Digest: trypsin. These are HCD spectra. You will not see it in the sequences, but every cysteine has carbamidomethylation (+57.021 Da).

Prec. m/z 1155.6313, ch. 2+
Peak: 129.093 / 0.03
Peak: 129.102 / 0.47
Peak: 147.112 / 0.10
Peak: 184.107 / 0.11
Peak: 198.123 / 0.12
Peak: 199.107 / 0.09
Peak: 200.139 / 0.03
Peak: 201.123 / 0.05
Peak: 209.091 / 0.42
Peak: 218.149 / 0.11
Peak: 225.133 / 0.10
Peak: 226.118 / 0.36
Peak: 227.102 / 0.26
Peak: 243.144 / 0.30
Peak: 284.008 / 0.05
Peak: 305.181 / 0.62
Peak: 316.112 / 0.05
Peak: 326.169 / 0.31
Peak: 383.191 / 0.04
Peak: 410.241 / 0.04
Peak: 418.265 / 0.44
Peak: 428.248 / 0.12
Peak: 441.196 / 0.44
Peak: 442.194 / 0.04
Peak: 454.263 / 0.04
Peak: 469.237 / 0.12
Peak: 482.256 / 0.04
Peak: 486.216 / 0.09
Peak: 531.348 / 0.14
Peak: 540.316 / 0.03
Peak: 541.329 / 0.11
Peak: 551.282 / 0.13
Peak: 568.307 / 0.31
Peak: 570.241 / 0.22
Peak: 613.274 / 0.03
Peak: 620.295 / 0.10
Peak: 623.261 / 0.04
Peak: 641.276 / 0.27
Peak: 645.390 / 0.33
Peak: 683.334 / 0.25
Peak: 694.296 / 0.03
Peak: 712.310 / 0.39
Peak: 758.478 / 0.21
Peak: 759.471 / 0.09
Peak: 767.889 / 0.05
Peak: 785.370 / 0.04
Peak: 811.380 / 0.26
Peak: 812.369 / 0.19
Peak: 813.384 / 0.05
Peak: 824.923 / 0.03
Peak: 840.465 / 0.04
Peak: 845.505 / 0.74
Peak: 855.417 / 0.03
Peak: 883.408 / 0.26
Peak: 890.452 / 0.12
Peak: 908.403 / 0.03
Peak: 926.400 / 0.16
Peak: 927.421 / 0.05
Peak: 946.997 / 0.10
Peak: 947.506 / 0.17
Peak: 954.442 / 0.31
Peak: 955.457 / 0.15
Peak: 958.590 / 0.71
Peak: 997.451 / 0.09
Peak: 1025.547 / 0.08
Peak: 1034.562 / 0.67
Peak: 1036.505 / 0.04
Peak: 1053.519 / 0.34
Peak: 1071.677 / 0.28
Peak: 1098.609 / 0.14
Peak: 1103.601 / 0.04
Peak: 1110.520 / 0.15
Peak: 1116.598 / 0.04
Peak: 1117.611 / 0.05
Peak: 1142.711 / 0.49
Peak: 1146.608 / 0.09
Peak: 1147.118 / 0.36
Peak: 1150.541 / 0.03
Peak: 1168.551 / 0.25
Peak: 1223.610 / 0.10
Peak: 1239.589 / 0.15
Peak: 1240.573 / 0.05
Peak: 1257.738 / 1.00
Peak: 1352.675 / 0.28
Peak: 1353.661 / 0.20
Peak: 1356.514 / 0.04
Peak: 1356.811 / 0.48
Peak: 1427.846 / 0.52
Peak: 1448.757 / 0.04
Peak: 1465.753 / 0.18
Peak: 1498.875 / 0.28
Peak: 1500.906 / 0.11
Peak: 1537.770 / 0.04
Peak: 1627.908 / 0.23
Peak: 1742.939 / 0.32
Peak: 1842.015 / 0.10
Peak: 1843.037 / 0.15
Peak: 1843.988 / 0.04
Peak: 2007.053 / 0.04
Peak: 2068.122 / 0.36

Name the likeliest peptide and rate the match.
{"NKPEVDEAAVDAILSLNIISAK": "99%"}

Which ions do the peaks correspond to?
* 147.11 = y1 +K
* 218.15 = y2 +A
* 305.18 = y3 +S
* 418.27 = y4 +I
* 531.35 = y5 +I
* 645.39 = y6 +N
* 758.48 = y7 +L
* 845.51 = y8 +S
* 958.59 = y9 +L
* 1071.68 = y10 +I
* 1142.71 = y11 +A
* 1257.74 = y12 +D
* 1356.81 = y13 +V
* 1427.85 = y14 +A
* 1498.88 = y15 +A
* 1627.91 = y16 +E
* 1742.94 = y17 +D
* 1842.02 = y18 +V
* 2068.12 = y20 +PE
* 1034.56 = y20 2+
* 1098.61 = y21 2+ +K
* 243.14 = b2 +NK
* 469.24 = b4 +PE
* 568.31 = b5 +V
* 683.33 = b6 +D
* 812.37 = b7 +E
* 883.41 = b8 +A
* 954.44 = b9 +A
* 1053.52 = b10 +V
* 1168.55 = b11 +D
* 1239.59 = b12 +A
* 620.30 = b12 2+
* 1352.68 = b13 +I
* 1465.75 = b14 +L
* 890.45 = b17 2+ +SLN
* 947.00 = b18 2+ +I
* 129.10 = y1-H2O
* 200.14 = y2-H2O
* 201.12 = y2-NH3
* 1025.55 = y20-H2O 2+
* 225.13 = b2-H2O
* 226.12 = b2-NH3
* 551.28 = b5-NH3
* 1036.51 = b10-NH3
* 1150.54 = b11-H2O
* 767.89 = b15-H2O 2+
* 824.92 = b16-NH3 2+
* 540.32 = a5
* 855.42 = a8
* 1146.61 = precursor-H2O 2+
* 1147.12 = precursor-NH3 2+
* 199.11 = int. PE-CO
* 209.09 = int. PE-H2O
* 227.10 = int. PE
* 316.11 = int. DEA
* 326.17 = int. PEV
* 428.25 = int. LSLN
* 441.20 = int. PEVD
* 454.26 = int. KPEV
* 570.24 = int. PEVDE
* 641.28 = int. PEVDEA
* 947.51 = b18 2+ isotope